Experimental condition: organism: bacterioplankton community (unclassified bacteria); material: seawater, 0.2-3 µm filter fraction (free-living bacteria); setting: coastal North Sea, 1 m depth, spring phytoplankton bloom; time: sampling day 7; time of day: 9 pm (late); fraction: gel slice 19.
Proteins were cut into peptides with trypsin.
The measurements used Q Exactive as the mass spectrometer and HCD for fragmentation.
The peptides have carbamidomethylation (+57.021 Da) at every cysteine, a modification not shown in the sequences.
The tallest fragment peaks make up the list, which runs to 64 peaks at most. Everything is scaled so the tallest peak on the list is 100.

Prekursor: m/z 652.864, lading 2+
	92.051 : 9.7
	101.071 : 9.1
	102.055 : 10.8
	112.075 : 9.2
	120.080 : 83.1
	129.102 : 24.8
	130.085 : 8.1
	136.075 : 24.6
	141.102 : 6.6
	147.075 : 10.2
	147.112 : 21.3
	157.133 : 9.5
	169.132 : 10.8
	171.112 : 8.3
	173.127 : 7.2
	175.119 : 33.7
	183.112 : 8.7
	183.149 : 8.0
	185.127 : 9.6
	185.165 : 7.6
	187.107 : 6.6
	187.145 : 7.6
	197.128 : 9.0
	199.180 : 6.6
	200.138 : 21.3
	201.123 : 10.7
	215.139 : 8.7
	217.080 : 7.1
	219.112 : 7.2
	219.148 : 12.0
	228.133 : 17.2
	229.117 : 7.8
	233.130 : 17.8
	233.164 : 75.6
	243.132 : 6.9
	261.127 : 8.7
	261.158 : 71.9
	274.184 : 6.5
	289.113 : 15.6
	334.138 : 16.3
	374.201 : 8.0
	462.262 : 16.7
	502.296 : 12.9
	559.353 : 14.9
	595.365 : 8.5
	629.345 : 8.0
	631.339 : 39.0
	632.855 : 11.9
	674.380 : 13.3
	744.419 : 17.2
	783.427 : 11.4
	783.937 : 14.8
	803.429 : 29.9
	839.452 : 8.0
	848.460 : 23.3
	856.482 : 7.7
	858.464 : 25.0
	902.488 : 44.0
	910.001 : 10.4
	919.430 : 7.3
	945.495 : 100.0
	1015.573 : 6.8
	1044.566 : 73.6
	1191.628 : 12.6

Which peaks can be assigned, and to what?
945.50 = y8+, 120.08 = immonium F, 233.16 = a2+, 1044.57 = y9+, 261.16 = b2+, 631.34 = y5+, 175.12 = y1+, 803.43 = b7+, 858.46 = y7+, 200.14 = int NI-CO, 228.13 = int NI, 744.42 = y6+, 674.38 = b6+, 502.30 = y4+, 1191.63 = y10+, 102.06 = immonium E, 201.12 = int EV-CO, 215.14 = int IE-CO, 229.12 = int EV, 243.13 = int IE, 187.11 = int VS, 274.18 = y2+

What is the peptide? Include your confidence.
IFVSNIEEVVR
Estimated probability: 0.99

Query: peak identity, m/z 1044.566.
At m/z 1044.566: y9+, corresponding to the last 9 residues (VSNIEEVVR), charge 1+.